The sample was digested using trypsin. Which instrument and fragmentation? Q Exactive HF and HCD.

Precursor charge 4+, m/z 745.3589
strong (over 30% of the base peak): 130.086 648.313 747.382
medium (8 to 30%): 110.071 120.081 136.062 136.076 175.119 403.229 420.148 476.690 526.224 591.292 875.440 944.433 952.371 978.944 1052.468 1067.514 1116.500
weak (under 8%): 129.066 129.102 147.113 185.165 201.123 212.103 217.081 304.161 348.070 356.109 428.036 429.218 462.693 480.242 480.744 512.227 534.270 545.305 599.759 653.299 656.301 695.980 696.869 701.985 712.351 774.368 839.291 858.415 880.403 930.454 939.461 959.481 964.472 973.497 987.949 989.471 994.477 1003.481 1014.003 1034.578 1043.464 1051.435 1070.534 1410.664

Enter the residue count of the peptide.
Length: 24 residues.

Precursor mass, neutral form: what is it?
With 1.00728 as the proton mass, (m/z − 1.00728) × 4 = 2977.406 Da.

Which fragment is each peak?
175.119 -> y1, 304.161 -> y2, 403.229 -> y3, 534.270 -> y4, 591.292 -> y5, 648.313 -> y6, 747.382 -> y7, 875.440 -> y8, 964.472 -> y17(2+), 1014.003 -> y18(2+), 839.291 -> b5, 420.148 -> b5(2+), 952.371 -> b6, 476.690 -> b6(2+), 1051.435 -> b7, 526.224 -> b7(2+), 599.759 -> b8(2+), 656.301 -> b9(2+), 1410.664 -> b10, 774.368 -> b11(2+), 880.403 -> b13(2+), 944.433 -> b14(2+), 987.949 -> b15(2+), 1052.468 -> b16(2+), 701.985 -> b16(3+), 1116.500 -> b17(2+), 858.415 -> y8-17, 429.218 -> y8-18(2+), 978.944 -> b15-18(2+), 1043.464 -> b16-18(2+), 217.081 -> internal SE, 110.071 -> imm H, 120.081 -> imm F, 136.076 -> imm Y

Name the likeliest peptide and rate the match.
[Acetyl]-MRHY[Phospho]EIVFLVHPDQSEQVGGMVER - 90%

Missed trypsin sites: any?
The enzyme failed to cut after R2, giving a count of 1.

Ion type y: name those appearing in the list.
y1, y2, y3, y4, y5, y6, y7, y8, y17 and y18.

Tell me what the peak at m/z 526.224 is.
m/z 526.224: b7(2+), the first 7 residues (MRHYEIV), charge 2+.

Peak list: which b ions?
b5, b6, b7, b8, b9, b10, b11, b13, b14, b15, b16 and b17.